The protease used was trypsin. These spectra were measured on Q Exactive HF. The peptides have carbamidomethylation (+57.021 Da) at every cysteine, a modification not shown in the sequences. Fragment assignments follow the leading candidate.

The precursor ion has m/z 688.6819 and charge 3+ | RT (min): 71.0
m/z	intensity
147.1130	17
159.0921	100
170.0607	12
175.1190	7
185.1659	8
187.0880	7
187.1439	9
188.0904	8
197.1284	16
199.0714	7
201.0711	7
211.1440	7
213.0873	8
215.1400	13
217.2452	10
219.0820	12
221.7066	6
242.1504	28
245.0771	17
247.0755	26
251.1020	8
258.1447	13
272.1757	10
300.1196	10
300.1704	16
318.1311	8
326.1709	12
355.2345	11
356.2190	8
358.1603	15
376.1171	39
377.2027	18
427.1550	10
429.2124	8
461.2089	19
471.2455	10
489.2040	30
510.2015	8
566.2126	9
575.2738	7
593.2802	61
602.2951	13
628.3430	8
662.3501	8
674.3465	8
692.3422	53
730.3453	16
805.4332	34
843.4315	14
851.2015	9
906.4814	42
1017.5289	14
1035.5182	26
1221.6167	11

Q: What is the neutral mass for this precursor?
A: The m/z less the proton mass (1.00728), all multiplied by 3, is 2063.024 Da.

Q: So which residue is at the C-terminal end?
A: The residue is lysine (K).

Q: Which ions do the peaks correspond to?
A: 147.11 (y1 +K) | 377.20 (y3 +TE) | 593.28 (y5 +SE) | 692.34 (y6 +V) | 805.43 (y7 +L) | 906.48 (y8 +T) | 1035.52 (y9 +E) | 1221.62 (y10 +W) | 247.08 (b2 +MD) | 376.12 (b3 +E) | 489.20 (b4 +I) | 602.30 (b5 +L) | 730.35 (b6 +Q) | 843.43 (b7 +L) | 258.14 (y2-H2O) | 575.27 (y5-H2O) | 674.35 (y6-H2O) | 219.08 (a2) | 461.21 (a4) | 187.14 (internal-TL-CO) | 197.13 (internal-TL-H2O) | 215.14 (internal-TL) | 242.15 (internal-LQ) | 245.08 (internal-DE) | 272.18 (internal-LW-CO) | 300.12 (internal-SET-H2O) | 300.17 (internal-LW) | 318.13 (internal-SET) | 355.23 (internal-ILQ) | 356.22 (internal-EIL) | 358.16 (internal-DEI) | 429.21 (internal-LWE) | 471.25 (internal-DEIL) | 159.09 (imm(W))

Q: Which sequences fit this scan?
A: MDEILQLWETLVSETEK
Estimated confidence: 99%